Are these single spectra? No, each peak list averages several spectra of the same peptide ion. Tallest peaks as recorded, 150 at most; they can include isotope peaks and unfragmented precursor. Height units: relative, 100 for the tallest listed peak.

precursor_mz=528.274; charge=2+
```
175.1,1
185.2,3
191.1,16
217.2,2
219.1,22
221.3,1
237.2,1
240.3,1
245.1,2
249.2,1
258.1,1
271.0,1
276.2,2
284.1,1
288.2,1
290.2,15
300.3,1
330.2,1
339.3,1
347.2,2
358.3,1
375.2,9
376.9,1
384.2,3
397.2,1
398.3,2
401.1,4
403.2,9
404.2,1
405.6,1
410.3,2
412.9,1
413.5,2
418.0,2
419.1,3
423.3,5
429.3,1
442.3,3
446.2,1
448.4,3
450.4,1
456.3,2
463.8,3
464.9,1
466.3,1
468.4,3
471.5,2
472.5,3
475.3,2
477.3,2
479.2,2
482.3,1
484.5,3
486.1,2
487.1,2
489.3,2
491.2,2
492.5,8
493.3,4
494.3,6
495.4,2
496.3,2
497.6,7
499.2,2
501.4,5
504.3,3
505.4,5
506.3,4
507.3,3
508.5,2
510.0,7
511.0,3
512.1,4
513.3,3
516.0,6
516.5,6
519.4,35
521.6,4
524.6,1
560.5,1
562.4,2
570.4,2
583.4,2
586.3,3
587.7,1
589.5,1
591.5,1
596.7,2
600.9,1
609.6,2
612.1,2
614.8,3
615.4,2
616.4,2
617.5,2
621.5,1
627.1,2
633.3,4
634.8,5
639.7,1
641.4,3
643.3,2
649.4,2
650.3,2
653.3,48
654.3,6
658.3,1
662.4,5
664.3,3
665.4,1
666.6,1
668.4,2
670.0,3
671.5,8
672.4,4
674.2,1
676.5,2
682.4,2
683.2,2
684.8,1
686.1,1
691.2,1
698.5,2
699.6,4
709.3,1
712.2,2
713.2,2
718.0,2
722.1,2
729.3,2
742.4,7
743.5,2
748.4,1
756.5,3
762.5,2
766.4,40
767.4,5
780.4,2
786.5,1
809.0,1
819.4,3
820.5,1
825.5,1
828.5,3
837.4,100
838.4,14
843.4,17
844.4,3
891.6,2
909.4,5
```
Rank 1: AFAIETFEK
Probability correct: 99%
Mods: none; Calculated mass: 1054.5335 Da; Explained intensity: 50%; Protein's organism: Schizosaccharomyces pombe; Order not fixed by the main ion series: A1-F2, E5-T6
Assigned peaks:
mz,ion
276.2,y2
423.3,y3
653.3,y5
766.4,y6
837.4,y7
219.1,b2
290.2,b3
403.2,b4
633.3,b6
909.4,b8
819.4,y7-H2O
615.4,b6-H2O
191.1,a2
519.4,parent-H2O++
404.2,b4 13C
654.3,y5 13C
767.4,y6 13C
820.5,y7-H2O 13C
838.4,y7 13C

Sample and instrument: The sample originates from Schizosaccharomyces pombe. Fragmented by CID. MS2 resolution: low (0.5 m/z tolerance).